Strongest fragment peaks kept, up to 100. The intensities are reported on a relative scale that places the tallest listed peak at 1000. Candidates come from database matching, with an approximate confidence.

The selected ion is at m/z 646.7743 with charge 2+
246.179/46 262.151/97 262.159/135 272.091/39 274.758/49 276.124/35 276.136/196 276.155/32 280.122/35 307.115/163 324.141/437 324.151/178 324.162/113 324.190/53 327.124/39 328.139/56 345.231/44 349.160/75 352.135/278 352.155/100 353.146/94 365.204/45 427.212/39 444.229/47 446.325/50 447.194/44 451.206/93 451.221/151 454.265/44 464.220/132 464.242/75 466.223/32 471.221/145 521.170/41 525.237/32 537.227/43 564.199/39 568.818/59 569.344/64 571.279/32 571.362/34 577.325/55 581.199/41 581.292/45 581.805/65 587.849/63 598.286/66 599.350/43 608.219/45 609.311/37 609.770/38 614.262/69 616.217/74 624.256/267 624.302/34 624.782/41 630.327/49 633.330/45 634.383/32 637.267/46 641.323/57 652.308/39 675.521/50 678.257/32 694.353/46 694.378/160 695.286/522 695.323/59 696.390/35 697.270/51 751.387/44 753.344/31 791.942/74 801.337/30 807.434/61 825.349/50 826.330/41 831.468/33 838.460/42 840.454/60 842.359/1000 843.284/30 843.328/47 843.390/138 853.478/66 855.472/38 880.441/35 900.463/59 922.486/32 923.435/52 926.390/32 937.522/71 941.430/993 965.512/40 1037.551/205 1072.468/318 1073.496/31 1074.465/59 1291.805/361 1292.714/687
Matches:
1. [Carbamidomethyl]-YMVFAC[Carbamidomethyl]SDSR (prob. 0.75)
Fragment annotation:
ion	m/z
y7	842.36
y8	941.43
y6	695.29
a2	324.14
y9	1072.47
b2	352.14
y5	624.26
y8++	471.22
y4	464.22
y2	262.15
b3	451.21
b4	598.29
y4-NH3	447.19
y6-NH3	678.26

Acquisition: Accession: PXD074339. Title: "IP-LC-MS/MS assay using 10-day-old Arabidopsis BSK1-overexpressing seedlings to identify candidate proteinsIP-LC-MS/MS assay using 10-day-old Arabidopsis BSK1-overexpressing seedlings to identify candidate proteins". Taxonomy: Arabidopsis thaliana. Peptides were generated by digestion with trypsin. Spectra were acquired by CID fragmentation; the instrument was timsTOF Pro.